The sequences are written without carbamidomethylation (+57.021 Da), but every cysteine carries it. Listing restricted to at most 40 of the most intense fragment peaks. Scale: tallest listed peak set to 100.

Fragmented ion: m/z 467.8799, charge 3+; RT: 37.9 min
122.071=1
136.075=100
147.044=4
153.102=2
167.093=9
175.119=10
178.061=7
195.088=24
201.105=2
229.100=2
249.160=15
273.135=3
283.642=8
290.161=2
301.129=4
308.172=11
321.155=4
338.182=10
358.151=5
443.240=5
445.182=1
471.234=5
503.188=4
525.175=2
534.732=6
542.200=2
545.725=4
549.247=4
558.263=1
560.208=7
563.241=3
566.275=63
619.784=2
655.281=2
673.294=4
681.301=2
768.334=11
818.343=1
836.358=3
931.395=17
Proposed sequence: YLGHYSDPMYR
Chance of being right: 0.99
Not ruled out: n/a
Mods: none; Formula: C64H88N16O18S; Calculated mass: 1400.6183 Da; Cleavages seen: 9 of 10; Source protein: Thrombospondin-1 (THBS1, P07996); Location: 665-675; Protein's organism: Homo sapiens; Observed mass: 1400.618 Da; Cleavage: one end was not made by the enzyme
Annotated peaks:
136.075,Imm-Y
167.093,internal GH-CO
175.119,y1
195.088,internal GH
201.105,internal PM-CO
229.100,internal PM
249.160,a2
273.135,internal HY-CO
283.642,y4^2
301.129,internal HY
308.172,internal LGH
321.155,y2-NH3
338.182,y2
358.151,internal GHY
443.240,a4
445.182,internal GHYS
471.234,b4
503.188,internal HYSD
534.732,y8^2
549.247,y4-NH3
563.241,y9^2
566.275,y4
619.784,y10^2
681.301,y5
768.334,y6
818.343,b7-H2O
836.358,b7
931.395,y7

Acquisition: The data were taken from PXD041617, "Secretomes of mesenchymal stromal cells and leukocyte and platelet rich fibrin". The sample derives from Homo sapiens. Experimental condition: material: L-PRF conditioned medium; extract: conditioned medium, 3 kDa ultrafiltration. Digestion protease: trypsin. Fragmentation: HCD; instrument: LTQ Orbitrap Elite.